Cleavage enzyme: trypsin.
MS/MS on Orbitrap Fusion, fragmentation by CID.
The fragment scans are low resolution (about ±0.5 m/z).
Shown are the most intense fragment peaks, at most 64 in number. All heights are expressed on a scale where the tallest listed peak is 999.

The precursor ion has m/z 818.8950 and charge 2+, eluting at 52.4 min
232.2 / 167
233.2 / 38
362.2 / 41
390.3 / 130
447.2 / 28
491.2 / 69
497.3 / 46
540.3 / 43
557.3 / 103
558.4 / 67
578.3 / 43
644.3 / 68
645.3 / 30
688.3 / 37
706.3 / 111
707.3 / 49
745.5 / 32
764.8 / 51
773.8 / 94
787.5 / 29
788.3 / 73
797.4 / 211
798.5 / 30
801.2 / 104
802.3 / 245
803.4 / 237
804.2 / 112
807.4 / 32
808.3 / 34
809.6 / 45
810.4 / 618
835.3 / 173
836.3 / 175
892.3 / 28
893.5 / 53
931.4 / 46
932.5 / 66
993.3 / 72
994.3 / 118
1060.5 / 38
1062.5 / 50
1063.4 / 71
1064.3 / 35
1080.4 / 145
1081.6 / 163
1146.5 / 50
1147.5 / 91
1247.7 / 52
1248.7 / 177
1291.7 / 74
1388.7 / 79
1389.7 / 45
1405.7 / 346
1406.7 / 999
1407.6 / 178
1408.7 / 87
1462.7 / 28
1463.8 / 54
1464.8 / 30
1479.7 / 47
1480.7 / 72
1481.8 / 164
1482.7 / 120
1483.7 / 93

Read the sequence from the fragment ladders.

From precursor m/z 818.8950 and charge 2+, the neutral mass comes to 1635.775 Da.

y ions in order from the C-terminus, measured from water plus a proton (19.018):
y2 232.2: +213.2 = possibly G + R, or N + V
y 557.3: +325.1 = a gap (residues unknown)
y 644.3: +87.0 = S
y 745.5: +101.2 = T
y 802.3: +56.8 = G
y 931.4: +129.1 = E
y 1146.5: +215.1 = possibly N + T, or Q + S
y 1247.7: +101.2 = T
Beyond the last y ion, up to the whole peptide (MH+): 389.1 = C(+57.02) with the terminal +229.16

The b ions, taken from the N-terminus, build up from a proton (1.007):
b1 390.3: +389.3 = C(+57.02) with the terminal +229.16
b2 491.2: +100.9 = T
b3 578.3: +87.1 = S
b4 706.3: +128.0 = Q
b5 835.3: +129.0 = E
b6 892.3: +57.0 = G
b7 993.3: +101.0 = T
b8 1080.4: +87.1 = S
b 1405.7: +325.3 = a gap (residues unknown)
b 1462.7: +57.0 = G
Remainder from the last b ion to MH+ minus water: 156.1 = R

What the steps support is [TMT6plex]-C[Carbamidomethyl]TSQEGTS<gap 325.3>GR; they leave the rest open.

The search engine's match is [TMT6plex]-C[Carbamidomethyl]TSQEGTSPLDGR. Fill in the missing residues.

Gap 325.3 -> PLD (325.164)
Peptide mass: 1635.773 Da (calculated).

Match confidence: firm, 99%
Fragment ions: 232.2 [y2] | 557.3 [y5] | 644.3 [y6] | 745.5 [y7] | 802.3 [y8] | 931.4 [y9] | 1146.5 [y11] | 1247.7 [y12] | 390.3 [b1] | 491.2 [b2] | 578.3 [b3] | 706.3 [b4] | 835.3 [b5] | 892.3 [b6] | 993.3 [b7] | 1080.4 [b8] | 1405.7 [b11] | 1462.7 [b12] | 540.3 [y5-NH3] | 688.3 [b4-H2O] | 1062.5 [b8-H2O] | 1063.4 [b8-NH3] | 1388.7 [b11-NH3] | 362.2 [a1] | 807.4 [a5] | 645.3 [y6 isotope] | 707.3 [b4 isotope] | 1064.3 [b8-NH3 isotope] | 1389.7 [b11-NH3 isotope]